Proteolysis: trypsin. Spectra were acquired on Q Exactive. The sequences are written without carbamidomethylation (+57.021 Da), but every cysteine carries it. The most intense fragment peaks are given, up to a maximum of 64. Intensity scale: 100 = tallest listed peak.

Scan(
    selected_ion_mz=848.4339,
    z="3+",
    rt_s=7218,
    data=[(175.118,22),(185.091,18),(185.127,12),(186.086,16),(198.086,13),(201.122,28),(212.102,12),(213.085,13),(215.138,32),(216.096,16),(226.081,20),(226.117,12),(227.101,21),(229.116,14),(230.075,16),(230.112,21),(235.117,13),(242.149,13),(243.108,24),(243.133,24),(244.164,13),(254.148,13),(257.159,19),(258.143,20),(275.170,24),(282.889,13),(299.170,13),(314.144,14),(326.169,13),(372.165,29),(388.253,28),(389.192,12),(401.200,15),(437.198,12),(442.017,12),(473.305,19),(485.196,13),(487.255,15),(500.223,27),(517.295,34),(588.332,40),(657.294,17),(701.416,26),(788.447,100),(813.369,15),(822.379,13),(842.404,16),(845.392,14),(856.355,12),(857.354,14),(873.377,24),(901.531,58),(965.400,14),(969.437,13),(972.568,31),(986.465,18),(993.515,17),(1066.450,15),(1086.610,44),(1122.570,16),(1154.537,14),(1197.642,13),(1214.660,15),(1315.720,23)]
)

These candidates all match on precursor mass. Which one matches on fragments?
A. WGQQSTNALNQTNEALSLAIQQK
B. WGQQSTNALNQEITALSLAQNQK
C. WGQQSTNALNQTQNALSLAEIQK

C, sequence WGQQSTNALNQTQNALSLAEIQK. The counts of b and y ions that match are 7 for A, 6 for B and 15 for C.

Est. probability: 0.99
Fragment annotation: y7 = 788.447, y8 = 901.531, y10 = 1086.610, y5 = 588.332, y4 = 517.295, int(EI-CO) = 215.138, y9 = 972.568, b3 = 372.165, int(LS) = 201.122, y3 = 388.253, b4 = 500.223, y6 = 701.416, int(EI) = 243.133, b8 = 873.377, y2 = 275.170, int(NQ) = 243.108, y12 = 1315.720, int(QT) = 230.112, y2-NH3 = 258.143, y2-H2O = 257.159, b9 = 986.465, int(QS) = 216.096, int(GQ) = 186.086, int(SLAE) = 401.200, y11 = 1214.660, int(GQQ) = 314.144, a8 = 845.392, y11-NH3 = 1197.642, b9-NH3 = 969.437, int(IQ) = 242.149, int(QS-H2O) = 198.086, int(NAL) = 299.170, int(QT-H2O) = 212.102, b8-NH3 = 856.355, int(AL) = 185.127